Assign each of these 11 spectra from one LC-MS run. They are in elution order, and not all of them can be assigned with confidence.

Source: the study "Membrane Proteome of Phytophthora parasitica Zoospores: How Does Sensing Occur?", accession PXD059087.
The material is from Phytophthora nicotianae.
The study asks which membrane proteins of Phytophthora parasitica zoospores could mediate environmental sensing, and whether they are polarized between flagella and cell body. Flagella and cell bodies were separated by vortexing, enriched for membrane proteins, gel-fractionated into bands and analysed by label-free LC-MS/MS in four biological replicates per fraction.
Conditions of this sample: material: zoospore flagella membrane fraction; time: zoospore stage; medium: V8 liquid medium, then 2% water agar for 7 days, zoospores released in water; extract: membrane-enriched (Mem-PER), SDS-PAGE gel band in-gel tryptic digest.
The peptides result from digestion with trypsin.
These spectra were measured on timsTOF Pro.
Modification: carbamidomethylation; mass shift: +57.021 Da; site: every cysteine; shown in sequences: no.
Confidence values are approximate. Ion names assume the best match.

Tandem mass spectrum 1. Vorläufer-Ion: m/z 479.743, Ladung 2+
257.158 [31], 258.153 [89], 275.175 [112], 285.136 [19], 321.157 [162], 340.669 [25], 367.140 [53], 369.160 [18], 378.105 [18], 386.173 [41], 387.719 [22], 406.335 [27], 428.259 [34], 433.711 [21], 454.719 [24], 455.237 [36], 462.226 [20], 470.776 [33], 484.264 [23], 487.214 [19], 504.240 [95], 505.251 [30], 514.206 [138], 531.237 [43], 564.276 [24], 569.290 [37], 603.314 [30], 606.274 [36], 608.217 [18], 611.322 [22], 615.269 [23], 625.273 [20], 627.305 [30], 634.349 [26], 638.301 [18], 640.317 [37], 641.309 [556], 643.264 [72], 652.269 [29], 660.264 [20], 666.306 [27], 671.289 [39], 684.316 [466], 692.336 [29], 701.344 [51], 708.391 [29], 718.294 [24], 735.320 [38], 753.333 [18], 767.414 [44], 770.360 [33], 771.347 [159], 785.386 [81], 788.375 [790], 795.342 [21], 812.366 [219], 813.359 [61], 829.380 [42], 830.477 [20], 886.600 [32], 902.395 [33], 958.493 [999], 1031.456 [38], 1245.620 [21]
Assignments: 275.18 [y(2)] | 504.24 [y(4)] | 641.31 [y(5)] | 321.16 [y(5) 2+] | 788.38 [y(6)] | 455.24 [b(4)] | 569.29 [b(5)] | 684.32 [b(6)] | 812.37 [b(7)] | 487.21 [y(4)-NH3] | 770.36 [y(6)-H2O] | 771.35 [y(6)-NH3] | 386.17 [y(6)-NH3 2+] | 666.31 [b(6)-H2O] | 795.34 [b(7)-NH3] | 285.14 [int(FH)] | 367.14 [int(HND)] | 514.21 [int(FHND)]
Leading candidate: GIFHNDQK (0.99)
Modified residues: none | Elemental formula: C42H63N13O13 | Order not shown by the fragments: G1-I2

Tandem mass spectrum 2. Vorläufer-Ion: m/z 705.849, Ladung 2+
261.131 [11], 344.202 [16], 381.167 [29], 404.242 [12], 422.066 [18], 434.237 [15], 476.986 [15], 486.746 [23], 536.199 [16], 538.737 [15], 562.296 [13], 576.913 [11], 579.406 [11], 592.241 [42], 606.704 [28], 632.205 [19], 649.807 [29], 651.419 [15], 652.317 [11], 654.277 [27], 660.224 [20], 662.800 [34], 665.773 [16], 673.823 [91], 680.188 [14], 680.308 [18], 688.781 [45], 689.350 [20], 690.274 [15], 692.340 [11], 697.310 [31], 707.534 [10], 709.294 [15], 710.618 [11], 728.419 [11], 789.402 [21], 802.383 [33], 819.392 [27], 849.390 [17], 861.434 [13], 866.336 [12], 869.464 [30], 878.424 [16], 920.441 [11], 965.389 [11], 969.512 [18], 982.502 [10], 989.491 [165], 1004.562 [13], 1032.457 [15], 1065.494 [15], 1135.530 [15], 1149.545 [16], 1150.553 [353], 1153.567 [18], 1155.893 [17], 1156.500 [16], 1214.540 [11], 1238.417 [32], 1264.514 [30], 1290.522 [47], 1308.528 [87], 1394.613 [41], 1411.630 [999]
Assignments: 434.24 [y(4)] | 562.30 [y(5)] | 819.39 [y(7)] | 1150.55 [y(10)] | 261.13 [b(2)] | 849.39 [b(7)] | 1135.53 [b(10)] | 802.38 [y(7)-NH3]
Leading candidate: IM(+15.99)PAYQEQGTTR (0.80)

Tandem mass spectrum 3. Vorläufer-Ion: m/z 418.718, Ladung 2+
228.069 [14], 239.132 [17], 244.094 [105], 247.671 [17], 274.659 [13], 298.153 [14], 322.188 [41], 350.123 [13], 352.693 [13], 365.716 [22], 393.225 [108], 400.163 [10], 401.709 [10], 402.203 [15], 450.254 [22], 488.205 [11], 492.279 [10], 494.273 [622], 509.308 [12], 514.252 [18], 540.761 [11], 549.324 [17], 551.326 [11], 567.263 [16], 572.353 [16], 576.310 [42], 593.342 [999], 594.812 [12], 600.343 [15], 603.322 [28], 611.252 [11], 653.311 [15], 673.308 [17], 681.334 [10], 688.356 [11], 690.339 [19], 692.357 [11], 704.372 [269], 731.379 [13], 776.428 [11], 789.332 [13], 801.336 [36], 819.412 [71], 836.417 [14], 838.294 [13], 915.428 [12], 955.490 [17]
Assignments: 322.19 [y(2)] | 393.23 [y(3)] | 494.27 [y(4)] | 593.34 [y(5)] | 244.09 [b(2)] | 576.31 [y(5)-NH3] | 704.37 [y(6)-NH3] | 352.69 [y(6)-NH3 2+]
Leading candidate: DQVTAFR (0.99)
Modified residues: none | Elemental formula: C36H57N11O12 | Order not shown by the fragments: D1-Q2, F6-R7

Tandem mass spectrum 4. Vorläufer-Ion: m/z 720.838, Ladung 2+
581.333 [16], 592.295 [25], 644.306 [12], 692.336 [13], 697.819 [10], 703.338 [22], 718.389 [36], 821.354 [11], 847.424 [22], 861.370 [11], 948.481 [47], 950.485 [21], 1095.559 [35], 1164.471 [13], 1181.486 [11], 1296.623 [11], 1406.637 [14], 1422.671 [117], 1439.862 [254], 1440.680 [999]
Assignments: 581.33 [y(5)] | 718.39 [y(6)] | 847.42 [y(7)] | 948.48 [y(8)] | 1095.56 [y(9)] | 1296.62 [y(11)] | 692.34 [y(12) 2+] | 1181.49 [b(11)] | 1164.47 [b(11)-NH3] | 1440.68 [prec]
Leading candidate: GSNSFTEHYSALK (0.90)
Modified residues: none | Elemental formula: C63H93N17O22 | Order not shown by the fragments: N3-S4, Y9-A11, L12-K13

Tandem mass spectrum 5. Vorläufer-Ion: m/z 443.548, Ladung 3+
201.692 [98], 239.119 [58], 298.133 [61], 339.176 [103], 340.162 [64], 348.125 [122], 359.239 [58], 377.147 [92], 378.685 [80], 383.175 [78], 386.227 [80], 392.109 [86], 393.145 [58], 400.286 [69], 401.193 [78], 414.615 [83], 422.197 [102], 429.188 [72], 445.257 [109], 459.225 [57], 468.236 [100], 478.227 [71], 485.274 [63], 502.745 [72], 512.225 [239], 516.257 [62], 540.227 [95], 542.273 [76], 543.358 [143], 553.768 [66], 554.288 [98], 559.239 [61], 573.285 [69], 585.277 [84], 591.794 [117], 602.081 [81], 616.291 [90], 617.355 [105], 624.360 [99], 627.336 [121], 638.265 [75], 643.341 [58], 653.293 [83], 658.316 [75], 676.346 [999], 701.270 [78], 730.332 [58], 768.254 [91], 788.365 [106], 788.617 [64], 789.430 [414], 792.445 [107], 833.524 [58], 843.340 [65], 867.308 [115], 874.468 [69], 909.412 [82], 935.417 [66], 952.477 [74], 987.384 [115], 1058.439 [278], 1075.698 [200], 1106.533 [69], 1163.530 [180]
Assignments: 676.35 [y(5)] | 789.43 [y(6)] | 952.48 [y(7)] | 377.15 [b(3)] | 653.29 [b(5)] | 468.24 [y(7)-NH3 2+] | 1163.53 [y(9)-H2O] | 393.15 [int(DNY)] | 429.19 [int(YQH)] | 542.27 [int(IYQH)]
Leading candidate: FDNYIYQHTK (0.85)
Modified residues: none | Elemental formula: C62H85N15O18 | Order not shown by the fragments: F1-N3, Y6-K10

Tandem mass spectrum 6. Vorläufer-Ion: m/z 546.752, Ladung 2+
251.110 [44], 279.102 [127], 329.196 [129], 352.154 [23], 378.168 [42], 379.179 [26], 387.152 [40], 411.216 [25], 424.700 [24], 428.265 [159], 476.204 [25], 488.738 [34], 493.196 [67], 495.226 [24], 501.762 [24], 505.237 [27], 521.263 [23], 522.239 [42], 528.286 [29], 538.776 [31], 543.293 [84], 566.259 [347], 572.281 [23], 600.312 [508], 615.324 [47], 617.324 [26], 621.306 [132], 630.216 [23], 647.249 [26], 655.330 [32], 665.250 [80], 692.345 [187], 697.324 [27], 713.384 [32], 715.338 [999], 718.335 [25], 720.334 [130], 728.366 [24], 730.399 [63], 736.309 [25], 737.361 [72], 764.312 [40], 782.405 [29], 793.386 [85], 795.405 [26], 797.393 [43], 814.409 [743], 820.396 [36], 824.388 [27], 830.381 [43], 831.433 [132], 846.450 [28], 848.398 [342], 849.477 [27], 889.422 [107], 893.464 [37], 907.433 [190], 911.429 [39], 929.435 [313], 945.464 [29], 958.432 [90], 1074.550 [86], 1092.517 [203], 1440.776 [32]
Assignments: 329.20 [y(3)] | 428.27 [y(4)] | 543.29 [y(5)] | 600.31 [y(6)] | 715.34 [y(7)] | 814.41 [y(8)] | 929.44 [y(9)] | 279.10 [b(2)] | 378.17 [b(3)] | 493.20 [b(4)] | 665.25 [b(6)] | 764.31 [b(7)] | 697.32 [y(7)-H2O] | 797.39 [y(8)-NH3] | 911.43 [y(9)-H2O] | 387.15 [int(DVDG)]
Leading candidate: YDVDGDVPGR (0.99)
Modified residues: none | Elemental formula: C46H69N13O18 | Order not shown by the fragments: P8-R10

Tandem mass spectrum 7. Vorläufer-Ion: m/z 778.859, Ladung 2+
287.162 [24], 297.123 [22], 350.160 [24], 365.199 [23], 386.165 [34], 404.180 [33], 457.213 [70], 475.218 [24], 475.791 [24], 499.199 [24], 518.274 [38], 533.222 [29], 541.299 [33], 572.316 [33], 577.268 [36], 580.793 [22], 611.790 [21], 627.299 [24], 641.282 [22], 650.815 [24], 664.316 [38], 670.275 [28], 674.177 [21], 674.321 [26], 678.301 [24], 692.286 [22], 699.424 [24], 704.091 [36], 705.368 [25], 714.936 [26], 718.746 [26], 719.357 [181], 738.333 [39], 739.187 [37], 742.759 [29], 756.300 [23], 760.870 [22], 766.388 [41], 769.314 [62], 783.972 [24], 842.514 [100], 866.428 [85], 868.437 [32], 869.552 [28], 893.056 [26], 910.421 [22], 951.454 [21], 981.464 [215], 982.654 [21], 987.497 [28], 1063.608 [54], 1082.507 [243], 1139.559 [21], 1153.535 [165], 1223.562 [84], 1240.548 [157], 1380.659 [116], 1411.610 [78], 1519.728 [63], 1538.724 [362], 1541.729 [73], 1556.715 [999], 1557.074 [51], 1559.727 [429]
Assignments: 719.36 [y(7)] | 866.43 [y(8)] | 981.46 [y(9)] | 1082.51 [y(10)] | 1153.54 [y(11)] | 577.27 [y(11) 2+] | 1240.55 [y(12)] | 404.18 [b(5)] | 475.22 [b(6)] | 1223.56 [y(12)-NH3] | 611.79 [y(12)-H2O 2+] | 386.17 [b(5)-H2O] | 457.21 [b(6)-H2O] | 1556.72 [prec]
Leading candidate: ASSASATDFSDAEVAK (0.90)
Modified residues: none | Elemental formula: C64H101N17O28 | Order not shown by the fragments: A1-A4, S10-K16

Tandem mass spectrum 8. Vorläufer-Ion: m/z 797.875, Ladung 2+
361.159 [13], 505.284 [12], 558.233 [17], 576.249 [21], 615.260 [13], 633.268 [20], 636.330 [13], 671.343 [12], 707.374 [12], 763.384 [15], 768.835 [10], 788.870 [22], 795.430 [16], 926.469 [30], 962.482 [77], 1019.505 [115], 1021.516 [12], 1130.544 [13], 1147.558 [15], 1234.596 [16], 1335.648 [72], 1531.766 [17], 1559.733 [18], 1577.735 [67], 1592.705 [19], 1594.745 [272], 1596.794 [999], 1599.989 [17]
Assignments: 505.28 [y(5)] | 636.33 [y(6)] | 962.48 [y(10)] | 1019.51 [y(11)] | 1147.56 [y(12)] | 1234.60 [y(13)] | 1335.65 [y(14)] | 361.16 [b(3)] | 576.25 [b(5)] | 633.27 [b(6)] | 1130.54 [y(12)-NH3] | 558.23 [b(5)-H2O] | 615.26 [b(6)-H2O] | 788.87 [prec-H2O 2+] | 1594.75 [prec]
Leading candidate: CVTSQGPGTAMAMGVK (0.90)
Modified residues: only the fixed ones | Elemental formula: C64H111N19O22S3 | Order not shown by the fragments: C1-V2, P7-A10, A12-K16

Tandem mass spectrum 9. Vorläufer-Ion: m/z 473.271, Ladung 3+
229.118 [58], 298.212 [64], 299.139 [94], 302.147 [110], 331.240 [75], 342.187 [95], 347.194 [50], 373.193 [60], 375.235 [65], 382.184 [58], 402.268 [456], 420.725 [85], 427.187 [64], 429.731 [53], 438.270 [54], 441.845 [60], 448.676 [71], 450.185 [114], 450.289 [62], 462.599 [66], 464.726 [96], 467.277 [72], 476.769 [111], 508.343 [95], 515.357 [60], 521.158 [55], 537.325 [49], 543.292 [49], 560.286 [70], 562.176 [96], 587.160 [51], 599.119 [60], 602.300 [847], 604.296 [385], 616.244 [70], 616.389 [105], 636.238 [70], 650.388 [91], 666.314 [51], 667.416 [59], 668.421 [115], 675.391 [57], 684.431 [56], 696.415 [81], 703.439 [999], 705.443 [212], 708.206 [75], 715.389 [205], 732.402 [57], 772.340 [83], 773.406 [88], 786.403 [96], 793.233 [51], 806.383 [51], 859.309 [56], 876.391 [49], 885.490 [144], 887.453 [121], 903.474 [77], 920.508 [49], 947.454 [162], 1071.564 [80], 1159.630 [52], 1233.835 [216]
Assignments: 331.24 [y(3)] | 402.27 [y(4)] | 515.36 [y(5)] | 703.44 [y(7)] | 602.30 [b(5)] | 715.39 [b(6)] | 903.47 [b(8)] | 342.19 [b(3)-NH3] | 467.28 [prec-H2O 3+] | 298.21 [int(IAI)]
Leading candidate: KMVQDLSTIAIAK (0.90)
Modified residues: none | Elemental formula: C62H112N16O19S | Order not shown by the fragments: K1-D5, S7-T8, I11-K13

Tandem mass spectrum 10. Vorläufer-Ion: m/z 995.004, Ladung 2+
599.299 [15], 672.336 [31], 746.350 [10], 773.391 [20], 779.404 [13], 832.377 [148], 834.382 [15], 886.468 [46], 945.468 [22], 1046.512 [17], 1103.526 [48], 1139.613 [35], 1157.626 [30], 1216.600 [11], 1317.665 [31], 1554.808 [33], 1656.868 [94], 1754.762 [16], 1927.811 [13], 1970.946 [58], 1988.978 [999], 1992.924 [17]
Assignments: 832.38 [y(8)] | 945.47 [y(9)] | 1046.51 [y(10)] | 1103.53 [y(11)] | 1216.60 [y(12)] | 1317.67 [y(13)] | 1656.87 [y(16)] | 672.34 [b(6)] | 773.39 [b(7)] | 886.47 [b(8)] | 1157.63 [b(11)] | 1139.61 [b(11)-H2O]
Leading candidate: FGQPEITLGTIPGCGGTQR (0.90)
Modified residues: only the fixed ones | Elemental formula: C85H137N25O28S | Order not shown by the fragments: F1-Q3, P4-I6, P12-R19

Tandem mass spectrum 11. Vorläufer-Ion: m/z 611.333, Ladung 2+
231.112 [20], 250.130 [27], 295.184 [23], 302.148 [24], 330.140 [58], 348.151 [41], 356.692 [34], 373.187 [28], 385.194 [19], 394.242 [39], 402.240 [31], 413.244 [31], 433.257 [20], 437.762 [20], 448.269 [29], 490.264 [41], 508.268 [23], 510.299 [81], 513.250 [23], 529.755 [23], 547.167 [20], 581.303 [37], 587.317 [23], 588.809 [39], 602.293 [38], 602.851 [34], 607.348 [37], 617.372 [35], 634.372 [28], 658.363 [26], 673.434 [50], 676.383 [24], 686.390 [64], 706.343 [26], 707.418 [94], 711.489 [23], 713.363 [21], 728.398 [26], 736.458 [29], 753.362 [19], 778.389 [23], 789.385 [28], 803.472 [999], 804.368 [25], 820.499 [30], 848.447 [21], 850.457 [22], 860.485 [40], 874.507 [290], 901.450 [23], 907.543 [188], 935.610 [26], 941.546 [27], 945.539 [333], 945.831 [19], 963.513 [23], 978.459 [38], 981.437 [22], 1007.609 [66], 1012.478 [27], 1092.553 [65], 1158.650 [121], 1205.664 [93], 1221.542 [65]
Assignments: 508.27 [y(4)] | 607.35 [y(5)] | 803.47 [y(7)] | 402.24 [y(7) 2+] | 874.51 [y(8)] | 437.76 [y(8) 2+] | 945.54 [y(9)] | 348.15 [b(3)] | 490.26 [y(4)-H2O] | 330.14 [b(3)-H2O] | 413.24 [int(VVDV)]
Leading candidate: EFAAPVVDVFK (0.99)
Modified residues: none | Elemental formula: C59H88N12O16 | Order not shown by the fragments: E1-F2, P5-V6, D8-K11